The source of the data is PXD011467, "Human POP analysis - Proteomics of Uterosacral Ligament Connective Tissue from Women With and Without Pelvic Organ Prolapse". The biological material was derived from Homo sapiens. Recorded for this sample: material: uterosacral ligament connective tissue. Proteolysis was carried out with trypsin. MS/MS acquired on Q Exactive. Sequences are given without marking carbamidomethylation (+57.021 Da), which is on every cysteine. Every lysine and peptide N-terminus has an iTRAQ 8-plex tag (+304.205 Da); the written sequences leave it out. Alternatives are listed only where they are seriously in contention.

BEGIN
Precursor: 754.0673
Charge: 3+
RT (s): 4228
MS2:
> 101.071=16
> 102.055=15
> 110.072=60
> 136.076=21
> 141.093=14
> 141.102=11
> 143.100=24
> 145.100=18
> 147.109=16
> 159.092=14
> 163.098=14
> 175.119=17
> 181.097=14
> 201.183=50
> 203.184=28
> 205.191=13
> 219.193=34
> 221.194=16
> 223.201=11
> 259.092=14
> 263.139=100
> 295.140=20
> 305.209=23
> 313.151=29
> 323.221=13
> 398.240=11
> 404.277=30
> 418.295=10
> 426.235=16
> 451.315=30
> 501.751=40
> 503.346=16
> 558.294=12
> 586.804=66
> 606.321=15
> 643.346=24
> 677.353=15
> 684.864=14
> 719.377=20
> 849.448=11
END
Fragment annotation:
263.139,y2 +PF
404.277,b1 +V
503.346,b2 +V
501.751,b6++
558.294,b7++ +L
586.804,b8++ +G
643.346,b9++ +L
684.864,b10-H2O++
295.140,internal-PTN-H2O
313.151,internal-PTN
426.235,internal-PTNI
110.072,imm H
Possible peptides:
1. VVHCSDLGLTSVPTNIPF [90%]
Elemental formula: C94[13C]7H162N25[15N]O30S; Calculated monoisotopic mass: 2259.1876 Da; Precursor mass error: -3.3 ppm; Protein match: Asporin (ASPN, Q9BXN1); Location: 85-102; Species: Homo sapiens; Observed mass: 2259.180 Da; Termini: one end was not made by the enzyme; Residues the ladder does not order: H3-D6, T10-I16, P17-F18